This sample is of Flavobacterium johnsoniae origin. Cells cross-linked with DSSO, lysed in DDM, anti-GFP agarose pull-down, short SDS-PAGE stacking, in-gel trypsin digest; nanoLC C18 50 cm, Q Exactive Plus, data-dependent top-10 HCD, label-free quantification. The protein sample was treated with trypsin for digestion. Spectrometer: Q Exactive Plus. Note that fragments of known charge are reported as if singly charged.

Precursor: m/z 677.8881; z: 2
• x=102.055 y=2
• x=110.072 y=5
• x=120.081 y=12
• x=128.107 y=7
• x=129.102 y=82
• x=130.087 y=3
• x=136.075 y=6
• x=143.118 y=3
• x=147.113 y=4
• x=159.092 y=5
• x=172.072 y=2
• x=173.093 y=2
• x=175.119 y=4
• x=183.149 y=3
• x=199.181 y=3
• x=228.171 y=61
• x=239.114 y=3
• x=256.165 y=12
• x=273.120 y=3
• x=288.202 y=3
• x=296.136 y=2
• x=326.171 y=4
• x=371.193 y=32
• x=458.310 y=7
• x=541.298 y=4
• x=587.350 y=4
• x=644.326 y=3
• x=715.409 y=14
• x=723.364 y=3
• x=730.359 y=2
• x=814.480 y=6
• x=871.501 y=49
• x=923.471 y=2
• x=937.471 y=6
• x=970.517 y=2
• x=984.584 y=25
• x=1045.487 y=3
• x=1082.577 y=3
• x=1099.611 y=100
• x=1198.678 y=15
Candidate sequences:
#1 [Carbamidomethyl]-VVDLGVQEGIIR, medium
Observed mass: 1353.762 Da
Peak identities: immonium E = 102.055, a1 = 129.102, y1 = 175.119, a2 = 228.171, b2 = 256.165, y2 = 288.202, b3 = 371.193, y4 = 458.310, b5 = 541.298, y5 = 587.350, y6 = 715.409, y7 = 814.480, y8 = 871.501, b9-NH3 = 937.471, y9 = 984.584, y10-NH3 = 1082.577, y10 = 1099.611, y11 = 1198.678